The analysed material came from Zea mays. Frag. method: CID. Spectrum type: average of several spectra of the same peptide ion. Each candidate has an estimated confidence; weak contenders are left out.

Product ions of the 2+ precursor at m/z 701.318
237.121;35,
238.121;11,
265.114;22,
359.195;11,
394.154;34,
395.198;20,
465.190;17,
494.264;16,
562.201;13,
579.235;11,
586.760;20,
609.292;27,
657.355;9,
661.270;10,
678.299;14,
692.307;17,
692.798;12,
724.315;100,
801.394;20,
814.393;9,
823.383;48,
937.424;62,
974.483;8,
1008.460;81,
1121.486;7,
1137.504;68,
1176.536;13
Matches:
#1 TYEANVDDVGYR - high, 99%
Modifications: none; Calculated monoisotopic mass: 1400.6208 Da; Backbone bonds with an ion: 8 of 11
What each peak is: [(395.198, "y3"), (494.264, "y4"), (609.292, "y5"), (724.315, "y6"), (823.383, "y7"), (937.424, "y8"), (1008.460, "y9"), (1137.504, "y10"), (265.114, "b2"), (394.154, "b3"), (465.190, "b4"), (579.235, "b5"), (678.299, "b6"), (562.201, "b5-NH3"), (661.270, "b6-NH3"), (237.121, "a2"), (692.307, "precursor-H2O++"), (692.798, "precursor-NH3++"), (238.121, "a2 isotope")]